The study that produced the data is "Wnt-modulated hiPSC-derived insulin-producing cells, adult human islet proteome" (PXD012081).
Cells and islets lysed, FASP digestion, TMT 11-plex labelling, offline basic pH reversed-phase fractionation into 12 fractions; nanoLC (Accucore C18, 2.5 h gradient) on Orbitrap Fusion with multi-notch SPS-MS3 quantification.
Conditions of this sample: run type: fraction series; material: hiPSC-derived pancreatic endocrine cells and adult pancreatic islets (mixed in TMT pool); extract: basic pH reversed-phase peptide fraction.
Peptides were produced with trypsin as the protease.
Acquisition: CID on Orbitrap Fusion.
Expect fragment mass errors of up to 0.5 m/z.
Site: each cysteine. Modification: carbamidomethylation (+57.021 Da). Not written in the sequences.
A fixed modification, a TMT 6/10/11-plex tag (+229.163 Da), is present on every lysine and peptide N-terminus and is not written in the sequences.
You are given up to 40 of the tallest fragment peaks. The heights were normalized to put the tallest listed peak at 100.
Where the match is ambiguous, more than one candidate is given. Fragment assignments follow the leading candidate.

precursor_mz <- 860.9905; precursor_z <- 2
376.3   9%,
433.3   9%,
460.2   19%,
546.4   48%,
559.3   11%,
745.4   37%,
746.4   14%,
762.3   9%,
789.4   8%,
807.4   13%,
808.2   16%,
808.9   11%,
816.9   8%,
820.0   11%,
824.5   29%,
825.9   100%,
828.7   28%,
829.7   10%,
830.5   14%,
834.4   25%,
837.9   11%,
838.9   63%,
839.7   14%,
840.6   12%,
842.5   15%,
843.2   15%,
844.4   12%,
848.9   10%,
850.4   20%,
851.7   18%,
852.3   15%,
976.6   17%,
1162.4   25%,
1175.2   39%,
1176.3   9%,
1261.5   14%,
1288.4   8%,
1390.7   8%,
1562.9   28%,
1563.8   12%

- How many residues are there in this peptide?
  Number of residues: 12.

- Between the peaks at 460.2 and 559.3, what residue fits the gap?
  The peaks are 99.1 apart, matching valine (V) with residue mass 99.1.

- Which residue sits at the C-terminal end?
  K, lysine.

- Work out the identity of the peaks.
  376.3: y1; 433.3: y2; 460.2: b2; 546.4: y3; 559.3: b3; 745.4: b5; 746.4: b5 isotope; 762.3: y5; 830.5: a6; 852.3: prec-H2O^2; 976.6: y7; 1162.4: y9; 1175.2: b9; 1176.3: b9 isotope; 1261.5: y10; 1288.4: b10; 1390.7: y11

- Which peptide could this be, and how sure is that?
  #1 TEVGEITTDLGK (near certain, 99%)

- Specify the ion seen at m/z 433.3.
  At m/z 433.3 the ion is y2, which denotes the last 2 residues (GK), charge 1+.

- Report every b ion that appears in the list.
  b2, b3, b5, b9 and b10.

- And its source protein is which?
  FACT complex subunit SPT16 (SUPT16H, Q9Y5B9), residues 742 to 753.